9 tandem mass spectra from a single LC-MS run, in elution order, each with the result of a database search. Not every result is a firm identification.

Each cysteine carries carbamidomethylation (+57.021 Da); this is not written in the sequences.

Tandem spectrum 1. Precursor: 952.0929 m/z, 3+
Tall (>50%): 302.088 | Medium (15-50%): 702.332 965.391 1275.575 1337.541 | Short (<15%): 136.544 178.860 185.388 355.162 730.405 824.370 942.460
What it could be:
1. VETLDHEPPQEQISNGNSNGNGMEEK via the M+1 peak, 0.60
Peak annotations: [(824.370, "b7"), (965.391, "y9"), (1275.575, "b11"), (1337.541, "y13")]

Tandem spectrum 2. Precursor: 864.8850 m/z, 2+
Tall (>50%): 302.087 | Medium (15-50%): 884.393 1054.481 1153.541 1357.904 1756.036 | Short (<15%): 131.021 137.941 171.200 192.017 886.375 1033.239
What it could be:
1. EECGVVGIYGDSEASR via the M+1 peak, 0.60
Peak annotations: [(1054.481, "y10"), (1153.541, "y11")]

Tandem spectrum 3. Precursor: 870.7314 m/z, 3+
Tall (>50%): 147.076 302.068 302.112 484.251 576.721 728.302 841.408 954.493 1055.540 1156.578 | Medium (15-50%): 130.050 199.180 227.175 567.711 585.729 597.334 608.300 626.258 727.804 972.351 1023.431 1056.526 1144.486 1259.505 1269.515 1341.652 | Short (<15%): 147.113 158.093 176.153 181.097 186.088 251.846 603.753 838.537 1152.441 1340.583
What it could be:
1. GSGVCHDDSGPTVNATTIDELHSLQ, 0.90
Peak annotations: [(130.050, "y1-NH3"), (147.076, "y1"), (158.093, "int NA-CO"), (186.088, "int NA"), (484.251, "y4"), (576.721, "b12-H2O++"), (585.729, "b12++"), (597.334, "y5"), (626.258, "b13-H2O++"), (727.804, "b15++"), (728.302, "b15++ iso1"), (841.408, "y7"), (954.493, "y8"), (972.351, "b10"), (1055.540, "y9"), (1152.441, "b12-H2O"), (1156.578, "y10"), (1269.515, "b13"), (1341.652, "y12")]

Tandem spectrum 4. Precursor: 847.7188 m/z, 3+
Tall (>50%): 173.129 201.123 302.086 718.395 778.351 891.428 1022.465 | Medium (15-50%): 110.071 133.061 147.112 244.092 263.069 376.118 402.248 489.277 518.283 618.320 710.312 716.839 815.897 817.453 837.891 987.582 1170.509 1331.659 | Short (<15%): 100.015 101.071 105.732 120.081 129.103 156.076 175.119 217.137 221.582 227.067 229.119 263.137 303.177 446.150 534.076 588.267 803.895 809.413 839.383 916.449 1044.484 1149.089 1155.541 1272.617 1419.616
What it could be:
1. SLEESDRVQMEDVMLCESVQR via the M+1 peak, 0.99
Peak annotations: [(101.071, "Imm-Q"), (173.129, "a2"), (175.119, "y1"), (201.123, "b2"), (303.177, "y2"), (376.118, "int MED"), (402.248, "y3"), (489.277, "y4"), (588.267, "b10++"), (618.320, "y5"), (710.312, "b12++"), (778.351, "y6"), (891.428, "y7"), (916.449, "b8"), (1022.465, "y8"), (1044.484, "b9"), (1170.509, "y19++"), (1419.616, "b12")]

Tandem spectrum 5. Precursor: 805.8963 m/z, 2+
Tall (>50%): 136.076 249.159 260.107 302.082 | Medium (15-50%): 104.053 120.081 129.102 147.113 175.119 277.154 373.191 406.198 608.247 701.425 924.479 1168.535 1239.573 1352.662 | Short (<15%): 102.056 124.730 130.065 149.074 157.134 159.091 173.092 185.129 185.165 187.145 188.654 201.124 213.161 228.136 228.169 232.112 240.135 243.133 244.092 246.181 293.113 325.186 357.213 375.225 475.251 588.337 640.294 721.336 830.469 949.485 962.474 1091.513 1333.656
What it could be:
1. YIEIELQLGNM(ox)DR via the M+1 peak, 0.99
Peak annotations: [(102.056, "Imm-E"), (104.053, "Imm-M"), (136.076, "Imm-Y"), (175.119, "y1"), (249.159, "a2"), (277.154, "b2"), (406.198, "b3"), (608.247, "y5"), (721.336, "y6"), (962.474, "y8"), (1091.513, "y9"), (1333.656, "y11")]

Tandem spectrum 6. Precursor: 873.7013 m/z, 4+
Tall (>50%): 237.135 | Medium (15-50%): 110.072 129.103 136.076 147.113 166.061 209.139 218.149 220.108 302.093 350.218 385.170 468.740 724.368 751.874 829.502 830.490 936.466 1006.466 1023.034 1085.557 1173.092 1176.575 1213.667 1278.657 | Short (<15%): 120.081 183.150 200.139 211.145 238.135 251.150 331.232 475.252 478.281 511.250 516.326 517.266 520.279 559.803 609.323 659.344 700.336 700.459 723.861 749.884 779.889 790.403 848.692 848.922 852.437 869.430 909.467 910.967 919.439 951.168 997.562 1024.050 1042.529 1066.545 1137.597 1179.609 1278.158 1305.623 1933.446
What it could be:
1. VHLQYTGHPIANDPLYLNQHIDNLETYIAK via the M+1 peak, 0.90
Peak annotations: [(110.072, "Imm-H"), (129.103, "y1-H2O"), (136.076, "Imm-Y"), (147.113, "y1"), (183.150, "int PI-CO"), (200.139, "y2-H2O"), (209.139, "a2"), (211.145, "int PI"), (218.149, "y2"), (237.135, "b2"), (251.150, "int HL"), (331.232, "y3"), (350.218, "b3"), (468.740, "b8++"), (478.281, "b4"), (511.250, "int PIAND"), (517.266, "b9++"), (609.323, "b11++"), (723.861, "b13++"), (724.368, "b6-H2O"), (779.889, "y13++"), (852.437, "y22+++"), (909.467, "y15-NH3++"), (919.439, "b8-NH3"), (936.466, "b8"), (1023.034, "y17++"), (1066.545, "y9"), (1085.557, "y28+++"), (1173.092, "y20++"), (1179.609, "y10"), (1278.158, "y22++"), (1278.657, "y22++ iso1")]

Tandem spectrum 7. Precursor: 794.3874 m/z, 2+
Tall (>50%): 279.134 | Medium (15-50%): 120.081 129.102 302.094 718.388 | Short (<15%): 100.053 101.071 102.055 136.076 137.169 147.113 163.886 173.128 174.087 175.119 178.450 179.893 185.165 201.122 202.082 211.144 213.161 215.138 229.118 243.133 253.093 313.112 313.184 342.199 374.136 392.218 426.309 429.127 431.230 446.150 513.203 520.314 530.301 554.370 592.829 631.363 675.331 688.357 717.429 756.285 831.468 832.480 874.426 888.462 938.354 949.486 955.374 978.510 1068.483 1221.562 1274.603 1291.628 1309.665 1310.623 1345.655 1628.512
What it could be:
1. NSEDFYQALKLPY, 0.99
Peak annotations: [(101.071, "Imm-Q"), (102.055, "Imm-E"), (120.081, "Imm-F"), (136.076, "Imm-Y"), (174.087, "a2"), (202.082, "b2"), (211.144, "int LP"), (279.134, "y2"), (313.112, "b3-H2O"), (392.218, "y3"), (426.309, "int ALKL"), (429.127, "b4-NH3"), (446.150, "b4"), (520.314, "y4"), (756.285, "b6"), (832.480, "y7"), (938.354, "b8-NH3"), (955.374, "b8"), (1068.483, "b9"), (1291.628, "b11-H2O"), (1309.665, "b11")]

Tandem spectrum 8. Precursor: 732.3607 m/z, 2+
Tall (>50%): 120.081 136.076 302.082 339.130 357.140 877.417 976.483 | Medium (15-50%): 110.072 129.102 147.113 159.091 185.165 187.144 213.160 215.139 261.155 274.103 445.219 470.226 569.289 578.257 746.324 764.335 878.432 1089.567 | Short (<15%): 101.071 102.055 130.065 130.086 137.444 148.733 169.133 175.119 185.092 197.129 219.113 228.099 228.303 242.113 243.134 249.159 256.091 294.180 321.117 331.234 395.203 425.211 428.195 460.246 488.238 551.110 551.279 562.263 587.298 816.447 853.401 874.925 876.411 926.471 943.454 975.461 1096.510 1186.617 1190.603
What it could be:
1. DGTTIVLWDW(ox)NK, 0.50
2. DGTTIVLW(ox)DWNK, 0.20
Localization is not certain.
Peak annotations under the best match: [(129.102, "y1-H2O"), (130.086, "y1-NH3"), (147.113, "y1"), (159.091, "Imm-W"), (256.091, "b3-H2O"), (261.155, "y2"), (274.103, "b3"), (357.140, "b4-H2O"), (445.219, "y3-H2O"), (470.226, "b5-H2O"), (488.238, "b5"), (569.289, "b6-H2O"), (578.257, "y4"), (587.298, "b6"), (746.324, "y5-H2O"), (764.335, "y5"), (877.417, "y6"), (976.483, "y7"), (1089.567, "y8"), (1190.603, "y9")]

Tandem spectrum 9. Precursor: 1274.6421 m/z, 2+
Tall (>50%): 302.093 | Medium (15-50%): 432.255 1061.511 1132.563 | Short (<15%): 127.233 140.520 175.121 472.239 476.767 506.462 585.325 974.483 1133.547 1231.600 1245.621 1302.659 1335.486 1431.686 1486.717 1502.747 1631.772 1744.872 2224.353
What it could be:
1. DKLDLSMLEAEAVASGLGAEDLGSR via the M+1 peak, 0.99
Peak annotations: [(175.121, "y1"), (432.255, "y4"), (472.239, "b4"), (585.325, "b5"), (974.483, "y10"), (1061.511, "y11"), (1132.563, "y12"), (1245.621, "b11"), (1302.659, "y14"), (1431.686, "y15"), (1486.717, "b14"), (1502.747, "y16"), (1631.772, "y17"), (1744.872, "y18")]

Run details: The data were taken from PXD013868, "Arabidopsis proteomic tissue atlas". The sample material stems from Arabidopsis thaliana. The sample: strain: Columbia-0; genotype: wild type. Cleaved with trypsin. Run on Q Exactive HF, fragmented with HCD.